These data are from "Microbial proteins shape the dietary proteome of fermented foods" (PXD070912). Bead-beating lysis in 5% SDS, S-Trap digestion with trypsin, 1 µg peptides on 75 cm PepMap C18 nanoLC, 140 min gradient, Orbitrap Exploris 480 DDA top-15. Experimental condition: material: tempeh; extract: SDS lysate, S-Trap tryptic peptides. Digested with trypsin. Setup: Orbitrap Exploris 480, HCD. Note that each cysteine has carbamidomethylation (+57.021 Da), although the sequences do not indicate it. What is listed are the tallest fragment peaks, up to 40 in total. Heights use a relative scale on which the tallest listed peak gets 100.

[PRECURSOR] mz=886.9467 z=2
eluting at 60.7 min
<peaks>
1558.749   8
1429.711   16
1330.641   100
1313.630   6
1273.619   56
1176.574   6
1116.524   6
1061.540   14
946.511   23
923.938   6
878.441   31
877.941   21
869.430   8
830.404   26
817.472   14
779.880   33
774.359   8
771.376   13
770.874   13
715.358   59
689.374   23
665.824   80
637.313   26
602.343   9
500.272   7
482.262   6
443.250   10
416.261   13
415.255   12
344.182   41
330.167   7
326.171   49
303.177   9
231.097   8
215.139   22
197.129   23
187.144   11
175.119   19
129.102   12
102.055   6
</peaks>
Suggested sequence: LTEVGPDDEKSWLQR
Confidence: very high
Not ruled out: none found
Theoretical neutral mass: 1771.8741 Da | Precursor mass error: +2.7 ppm
Assignments: 175.119 [y(1)], 303.177 [y(2)], 416.261 [y(3)], 602.343 [y(4)], 689.374 [y(5)], 817.472 [y(6)], 946.511 [y(7)], 1061.540 [y(8)], 1176.574 [y(9)], 1273.619 [y(10)], 637.313 [y(10)++], 1330.641 [y(11)], 665.824 [y(11)++], 1429.711 [y(12)], 715.358 [y(12)++], 1558.749 [y(13)], 779.880 [y(13)++], 830.404 [y(14)++], 215.139 [b(2)], 344.182 [b(3)], 443.250 [b(4)], 500.272 [b(5)], 770.874 [y(13)-H2O++], 197.129 [b(2)-H2O], 326.171 [b(3)-H2O], 482.262 [b(5)-H2O], 187.144 [a(2)], 415.255 [a(4)], 877.941 [parent-H2O++], 231.097 [TE internal], 330.167 [TEV internal], 102.055 [E immonium], 771.376 [y(13)-H2O++ M+1], 878.441 [parent-H2O++ M+1]